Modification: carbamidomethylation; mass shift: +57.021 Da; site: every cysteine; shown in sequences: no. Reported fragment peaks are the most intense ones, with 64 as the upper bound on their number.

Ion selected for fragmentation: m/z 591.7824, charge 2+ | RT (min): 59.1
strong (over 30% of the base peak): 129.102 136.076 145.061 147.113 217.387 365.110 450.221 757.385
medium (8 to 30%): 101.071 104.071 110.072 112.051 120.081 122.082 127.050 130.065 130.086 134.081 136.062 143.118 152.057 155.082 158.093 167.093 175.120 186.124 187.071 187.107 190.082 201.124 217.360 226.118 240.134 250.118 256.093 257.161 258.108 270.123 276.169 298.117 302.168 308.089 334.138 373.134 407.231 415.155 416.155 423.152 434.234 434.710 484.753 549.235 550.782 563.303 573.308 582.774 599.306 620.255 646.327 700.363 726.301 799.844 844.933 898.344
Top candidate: (pyro)-QWQGHISSEK, probability 99%
Modified residues: cyclisation to pyroglutamate on the N-terminus | Formula: C52H75N15O17 | Mass error: +3.1 ppm | Bonds covered: 6 of 9 | From protein: Zinc finger CCCH domain-containing protein 7A (ZC3H7A, Q8IWR0) | Protein positions: 871-880 | Taxon: Homo sapiens | Precursor neutral mass: 1181.550 Da | Order not fixed by the main ion series: Q1-W2, S7-E9
What each peak is: 101.071 Imm-Q, 110.072 Imm-H, 129.102 y(1)-H2O, 130.086 y(1)-NH3, 147.113 y(1), 270.123 a(2), 298.117 b(2), 434.710 y(8)-NH3 2+, 450.221 y(4), 563.303 y(5), 582.774 prec-H2O 2+, 620.255 b(5), 700.363 y(6), 757.385 y(7)

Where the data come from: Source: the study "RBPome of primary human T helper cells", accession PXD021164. Sample from Homo sapiens. Sample conditions: material: CD4+ T helper cells (TH0 culture); treatment: UV crosslinking; extract: oligo-dT RNA interactome capture eluate, RNase treated. Peptides were produced with trypsin as the protease. Measured on Q Exactive HF (HCD).